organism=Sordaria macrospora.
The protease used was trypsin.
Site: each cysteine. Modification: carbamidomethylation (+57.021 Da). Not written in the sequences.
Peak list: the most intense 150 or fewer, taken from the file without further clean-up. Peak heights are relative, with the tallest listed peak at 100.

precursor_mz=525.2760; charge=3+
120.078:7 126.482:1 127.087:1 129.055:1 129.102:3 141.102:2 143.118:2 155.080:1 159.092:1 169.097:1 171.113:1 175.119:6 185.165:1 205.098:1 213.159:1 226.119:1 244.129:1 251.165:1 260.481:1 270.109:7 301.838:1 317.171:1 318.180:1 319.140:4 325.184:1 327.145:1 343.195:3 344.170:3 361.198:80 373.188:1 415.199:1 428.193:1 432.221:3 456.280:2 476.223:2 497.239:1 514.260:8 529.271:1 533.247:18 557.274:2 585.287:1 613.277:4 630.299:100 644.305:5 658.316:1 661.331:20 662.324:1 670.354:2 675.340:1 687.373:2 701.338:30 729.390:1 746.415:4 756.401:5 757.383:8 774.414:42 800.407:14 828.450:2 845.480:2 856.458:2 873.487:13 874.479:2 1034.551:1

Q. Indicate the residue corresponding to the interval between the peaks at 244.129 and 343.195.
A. The spacing of 99.066 matches valine (V), whose residue mass is 99.068.

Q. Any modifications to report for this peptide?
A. The answer is no.

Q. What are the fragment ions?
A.
- 175.119: y1
- 361.198: y2
- 476.223: y3
- 533.247: y4
- 630.299: y5
- 701.338: y6
- 800.407: y7
- 244.129: b2
- 343.195: b3
- 514.260: b5
- 661.331: b6
- 774.414: b7
- 873.487: b8
- 344.170: y2-NH3
- 613.277: y5-NH3
- 226.119: b2-H2O
- 325.184: b3-H2O
- 497.239: b5-NH3
- 644.305: b6-NH3
- 756.401: b7-H2O
- 757.383: b7-NH3
- 856.458: b8-NH3
- 746.415: a7
- 127.087: int. PG-CO
- 141.102: int. AP-CO
- 143.118: int. VA-CO
- 155.080: int. PG
- 169.097: int. AP
- 171.113: int. VA
- 185.165: int. LV-CO
- 205.098: int. GF
- 213.159: int. LV
- 270.109: int. PGD
- 318.180: int. GFL
- 319.140: int. NGF
- 432.221: int. NGFL
- 159.092: Imm-W

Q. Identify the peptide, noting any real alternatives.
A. DKVNGFLVAPGDWR - 98%